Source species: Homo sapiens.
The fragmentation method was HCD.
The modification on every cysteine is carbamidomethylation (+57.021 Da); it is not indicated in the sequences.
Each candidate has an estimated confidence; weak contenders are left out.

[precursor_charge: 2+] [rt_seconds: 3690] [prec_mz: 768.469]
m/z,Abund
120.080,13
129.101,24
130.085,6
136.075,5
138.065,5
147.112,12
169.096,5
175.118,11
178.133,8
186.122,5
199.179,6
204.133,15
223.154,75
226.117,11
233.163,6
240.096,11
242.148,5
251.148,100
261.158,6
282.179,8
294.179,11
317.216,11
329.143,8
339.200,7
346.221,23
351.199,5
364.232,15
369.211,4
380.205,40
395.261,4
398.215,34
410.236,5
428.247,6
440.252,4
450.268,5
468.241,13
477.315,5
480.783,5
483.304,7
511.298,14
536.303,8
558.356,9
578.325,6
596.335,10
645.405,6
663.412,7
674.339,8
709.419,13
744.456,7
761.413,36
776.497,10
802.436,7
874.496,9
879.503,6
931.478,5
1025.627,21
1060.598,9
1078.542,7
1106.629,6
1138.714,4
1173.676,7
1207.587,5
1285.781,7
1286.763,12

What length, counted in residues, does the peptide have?
The peptide is 15 residues long.

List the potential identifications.
HLFIPALSVGAIIGK (confidence 0.99)

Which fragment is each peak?
120.080: F immonium
129.101: y1-H2O
130.085: y1-NH3
147.112: y1
169.096: int. PA
186.122: y2-H2O
204.133: y2
223.154: a2
233.163: int. LF-CO
242.148: int. GAI
251.148: b2
261.158: int. LF
282.179: int. IPA
317.216: y3
369.211: int. PALS
380.205: b3-H2O
395.261: int. IPAL
398.215: b3
440.252: b8++
480.783: b9-H2O++
483.304: a4
511.298: b4
558.356: y6
744.456: y8
879.503: b8
1025.627: y11
1106.629: b11
1138.714: y12
1285.781: y13